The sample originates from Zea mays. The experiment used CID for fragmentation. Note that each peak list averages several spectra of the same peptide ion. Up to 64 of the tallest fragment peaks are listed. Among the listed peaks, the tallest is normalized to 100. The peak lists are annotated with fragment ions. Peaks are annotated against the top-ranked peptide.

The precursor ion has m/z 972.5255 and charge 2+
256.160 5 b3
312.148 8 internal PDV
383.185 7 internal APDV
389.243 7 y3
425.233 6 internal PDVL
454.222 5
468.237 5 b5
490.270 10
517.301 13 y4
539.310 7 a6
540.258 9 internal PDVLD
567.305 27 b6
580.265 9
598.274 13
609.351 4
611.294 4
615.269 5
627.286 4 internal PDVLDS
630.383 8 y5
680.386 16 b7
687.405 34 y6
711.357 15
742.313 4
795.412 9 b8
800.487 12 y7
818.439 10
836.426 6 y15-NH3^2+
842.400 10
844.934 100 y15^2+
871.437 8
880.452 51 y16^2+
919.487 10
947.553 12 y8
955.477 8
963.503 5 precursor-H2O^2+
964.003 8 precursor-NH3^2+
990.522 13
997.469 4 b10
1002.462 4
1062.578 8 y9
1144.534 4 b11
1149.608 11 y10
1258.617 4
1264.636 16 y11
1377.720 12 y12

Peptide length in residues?
18 residues long.

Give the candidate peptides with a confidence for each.
AIAPDVLDSDFLGLQTLR (confident)

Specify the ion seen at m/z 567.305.
mz=567.305; ion=b6; description=the first 6 residues (AIAPDV), charge 1+

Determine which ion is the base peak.
m/z 844.934 corresponds to y15^2+, i.e. the last 15 residues (PDVLDSDFLGLQTLR), charge 2+.